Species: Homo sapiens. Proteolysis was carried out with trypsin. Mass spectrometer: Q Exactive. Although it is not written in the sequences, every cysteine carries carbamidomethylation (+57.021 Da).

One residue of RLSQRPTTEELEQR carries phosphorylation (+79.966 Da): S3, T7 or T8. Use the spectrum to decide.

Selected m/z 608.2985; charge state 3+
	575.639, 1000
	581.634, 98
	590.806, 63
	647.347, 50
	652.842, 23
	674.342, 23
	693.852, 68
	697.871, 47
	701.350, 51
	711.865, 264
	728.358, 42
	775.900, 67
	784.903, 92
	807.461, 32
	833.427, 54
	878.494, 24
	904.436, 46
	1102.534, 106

Modification at S3 explains y11++ at 693.852 and y9 at 1102.534; modification at T7 does not. The fragment evidence, y11++ at 693.852, y7 at 904.436 and y9 at 1102.534, agrees with S3 but not with T8. RLS[Phospho]QRPTTEELEQR, with S3 as the site.

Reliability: 0.90
Alternatives: RLSQRPT[Phospho]TEELEQR, probability 0.05
Annotation (best match): 575.64 precursor-H3PO4+++ | 590.81 b10-H3PO4++ | 647.35 b11-H3PO4++ | 674.34 y5 | 693.85 y11++ | 711.87 b12-H3PO4++ | 728.36 y12-H3PO4++ | 775.90 b13-H3PO4++ | 784.90 y13-H3PO4++ | 904.44 y7 | 1102.53 y9